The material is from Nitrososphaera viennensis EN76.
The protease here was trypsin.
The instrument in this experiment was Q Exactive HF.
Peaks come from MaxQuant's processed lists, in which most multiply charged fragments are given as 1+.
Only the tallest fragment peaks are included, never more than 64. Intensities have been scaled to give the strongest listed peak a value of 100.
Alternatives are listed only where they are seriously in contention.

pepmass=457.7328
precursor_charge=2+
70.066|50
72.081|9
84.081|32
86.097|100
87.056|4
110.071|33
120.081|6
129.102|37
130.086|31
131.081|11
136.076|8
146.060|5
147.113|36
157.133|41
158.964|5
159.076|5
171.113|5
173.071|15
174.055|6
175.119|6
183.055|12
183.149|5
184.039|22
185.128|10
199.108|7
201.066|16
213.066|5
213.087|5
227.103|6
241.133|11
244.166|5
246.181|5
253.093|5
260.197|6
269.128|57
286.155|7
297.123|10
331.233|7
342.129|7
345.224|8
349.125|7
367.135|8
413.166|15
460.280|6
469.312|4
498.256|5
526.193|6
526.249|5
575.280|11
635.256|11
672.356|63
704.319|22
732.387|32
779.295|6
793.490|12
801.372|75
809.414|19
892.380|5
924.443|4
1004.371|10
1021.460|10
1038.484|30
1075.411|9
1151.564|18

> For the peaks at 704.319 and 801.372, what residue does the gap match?
That is a gap of 97.053, so it matches proline (P) (residue mass 97.053).

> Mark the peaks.
* 86.10 = imm L/I
* 801.37 = y7
* 70.07 = imm P
* 704.32 = y6
* 575.28 = y5
* 345.22 = y3
* 342.13 = internal PED
* 175.12 = y1
* 183.15 = a2

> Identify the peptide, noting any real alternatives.
LPEDDGLR
How sure: 0.99
Alternative assignments: none found

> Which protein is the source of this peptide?
ABC uptake transporter, ATP-binding protein (NVIE_025900, A0A060HTU7), residues 236 to 243.

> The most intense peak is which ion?
m/z 86.097 is labelled imm L/I, which refers to the immonium ion of leucine or isoleucine.